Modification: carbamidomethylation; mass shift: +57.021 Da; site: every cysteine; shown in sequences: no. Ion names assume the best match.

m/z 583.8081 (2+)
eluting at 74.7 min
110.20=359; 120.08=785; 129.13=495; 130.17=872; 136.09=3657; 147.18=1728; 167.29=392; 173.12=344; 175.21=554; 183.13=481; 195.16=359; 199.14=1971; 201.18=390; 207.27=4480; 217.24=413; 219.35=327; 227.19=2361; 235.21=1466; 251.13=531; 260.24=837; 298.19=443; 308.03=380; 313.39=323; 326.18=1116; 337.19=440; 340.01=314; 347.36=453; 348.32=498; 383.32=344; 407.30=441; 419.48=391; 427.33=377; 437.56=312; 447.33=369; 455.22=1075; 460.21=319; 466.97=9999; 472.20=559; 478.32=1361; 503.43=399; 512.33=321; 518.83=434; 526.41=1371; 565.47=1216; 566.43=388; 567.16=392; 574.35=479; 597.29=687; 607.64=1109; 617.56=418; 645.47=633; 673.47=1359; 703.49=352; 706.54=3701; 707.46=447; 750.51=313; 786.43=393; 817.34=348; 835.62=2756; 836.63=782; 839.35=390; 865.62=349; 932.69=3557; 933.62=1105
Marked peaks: 147.18 is y1 +K; 260.24 is y2 +I; 407.30 is y3 +F; 478.32 is y4 +A; 607.64 is y5 +E; 706.54 is y6 +V; 835.62 is y7 +E; 932.69 is y8 +P; 466.97 is y8++; 235.21 is b2 +YA; 129.13 is y1-H2O; 130.17 is y1-NH3; 217.24 is b2-H2O; 207.27 is a2; 120.08 is F immonium; 707.46 is y6 isotope; 836.63 is y7 isotope; 933.62 is y8 isotope
ID: YAPEVEAFIK, probability 99%
PTMs: none
Elemental formula: C56H83N11O16
Calculated monoisotopic mass: 1165.6019 Da
Bond coverage: 8 of 9
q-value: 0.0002
Order taken from the database: Y1-A2

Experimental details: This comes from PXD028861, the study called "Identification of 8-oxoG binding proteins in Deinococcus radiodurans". The sample is from Deinococcus radiodurans R1 = ATCC 13939 = DSM 20539. Sample details: strain: R1 (ATCC 13939); material: whole-cell lysate; genotype: wild type; treatment: 8-oxoG-modified RNA bait; medium: TGY; time: harvested at OD600 0.8; extract: RNA affinity pull-down eluate. The protease here was trypsin. Note that fragmentation was by HCD. Expect fragment mass errors of up to 0.5 m/z.